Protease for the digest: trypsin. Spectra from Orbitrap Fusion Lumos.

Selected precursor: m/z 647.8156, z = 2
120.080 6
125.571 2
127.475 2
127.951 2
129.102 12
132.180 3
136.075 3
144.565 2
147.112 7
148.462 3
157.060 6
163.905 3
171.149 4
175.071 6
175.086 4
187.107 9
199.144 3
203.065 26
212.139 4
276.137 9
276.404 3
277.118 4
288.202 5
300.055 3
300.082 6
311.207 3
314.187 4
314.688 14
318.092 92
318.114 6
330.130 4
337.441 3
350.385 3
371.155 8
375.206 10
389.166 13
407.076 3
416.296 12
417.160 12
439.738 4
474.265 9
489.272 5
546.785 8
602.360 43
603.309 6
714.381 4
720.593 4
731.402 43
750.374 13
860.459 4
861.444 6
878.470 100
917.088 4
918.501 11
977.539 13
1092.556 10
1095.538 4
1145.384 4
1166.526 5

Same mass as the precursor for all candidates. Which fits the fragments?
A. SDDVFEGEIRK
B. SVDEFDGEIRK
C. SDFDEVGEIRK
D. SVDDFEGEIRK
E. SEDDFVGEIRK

A; SDDVFEGEIRK. The matched b and y ions number 13 for A, 4 for B, 6 for C, 8 for D and 3 for E.

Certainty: 99%
Peak assignments:
120.080,immonium F
129.102,y(1)-H2O
147.112,y(1)
175.071,a(2)
203.065,b(2)
277.118,internal-FE
300.082,b(3)-H2O
318.092,b(3)
330.130,internal-DDV
389.166,a(4)
416.296,y(3)
417.160,b(4)
439.738,y(7)++
489.272,y(8)++
546.785,y(9)++
602.360,y(5)
714.381,y(6)-NH3
731.402,y(6)
860.459,y(7)-H2O
861.444,y(7)-NH3
878.470,y(7)
977.539,y(8)
1092.556,y(9)